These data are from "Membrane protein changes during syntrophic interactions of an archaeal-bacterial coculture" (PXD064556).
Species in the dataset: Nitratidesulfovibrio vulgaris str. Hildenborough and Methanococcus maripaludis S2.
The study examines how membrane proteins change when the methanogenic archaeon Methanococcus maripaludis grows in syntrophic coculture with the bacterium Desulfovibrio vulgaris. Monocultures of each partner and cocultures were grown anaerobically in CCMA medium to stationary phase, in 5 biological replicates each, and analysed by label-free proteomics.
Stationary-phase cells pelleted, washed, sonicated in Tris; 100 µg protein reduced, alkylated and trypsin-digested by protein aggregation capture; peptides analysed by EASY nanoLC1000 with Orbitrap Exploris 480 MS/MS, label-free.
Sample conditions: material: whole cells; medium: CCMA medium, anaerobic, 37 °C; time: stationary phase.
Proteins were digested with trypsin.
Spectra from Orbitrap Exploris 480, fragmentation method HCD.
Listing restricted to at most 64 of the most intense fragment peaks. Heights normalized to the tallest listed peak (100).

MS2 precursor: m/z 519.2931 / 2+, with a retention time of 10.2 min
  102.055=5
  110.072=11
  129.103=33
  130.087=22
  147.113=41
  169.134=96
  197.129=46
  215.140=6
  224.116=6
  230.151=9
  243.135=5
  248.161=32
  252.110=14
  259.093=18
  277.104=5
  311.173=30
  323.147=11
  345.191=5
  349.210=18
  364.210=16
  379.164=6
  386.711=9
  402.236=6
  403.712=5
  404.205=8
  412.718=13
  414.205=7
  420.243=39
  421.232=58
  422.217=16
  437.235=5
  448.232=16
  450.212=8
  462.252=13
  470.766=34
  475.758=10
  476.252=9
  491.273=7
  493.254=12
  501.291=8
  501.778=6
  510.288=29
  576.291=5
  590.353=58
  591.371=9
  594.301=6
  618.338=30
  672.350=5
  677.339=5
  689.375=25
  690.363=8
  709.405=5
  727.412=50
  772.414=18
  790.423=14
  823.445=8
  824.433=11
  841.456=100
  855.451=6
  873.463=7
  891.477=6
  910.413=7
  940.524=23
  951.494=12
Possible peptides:
1. PVNHAVATTK	confident
PTMs: none | Calculated monoisotopic mass: 1036.5665 Da | Mass error: +4.9 ppm | From protein: Methyl-coenzyme M reductase subunit beta (mcrB, Q6LWZ9) | Position in protein: 196-205 | Species: Methanococcus maripaludis | Cleavage: one end was not made by the enzyme | Order not shown by the fragments: A5-V6
Fragment ions:
- 147.113: y1
- 248.161: y2
- 349.210: y3
- 420.243: y4
- 590.353: y6
- 727.412: y7
- 364.210: y7++
- 841.456: y8
- 421.232: y8++
- 940.524: y9
- 470.766: y9++
- 197.129: b2
- 311.173: b3
- 448.232: b4
- 618.338: b6
- 689.375: b7
- 345.191: b7++
- 790.423: b8
- 891.477: b9
- 129.103: y1-H2O
- 130.087: y1-NH3
- 230.151: y2-H2O
- 402.236: y4-H2O
- 709.405: y7-H2O
- 823.445: y8-H2O
- 824.433: y8-NH3
- 412.718: y8-NH3++
- 462.252: y9-NH3++
- 672.350: b7-NH3
- 772.414: b8-H2O
- 386.711: b8-H2O++
- 873.463: b9-H2O
- 437.235: b9-H2O++
- 169.134: a2
- 510.288: precursor-H2O++
- 224.116: int NH-CO
- 252.110: int NH
- 323.147: int NHA
- 422.217: int VNHA
- 110.072: immonium H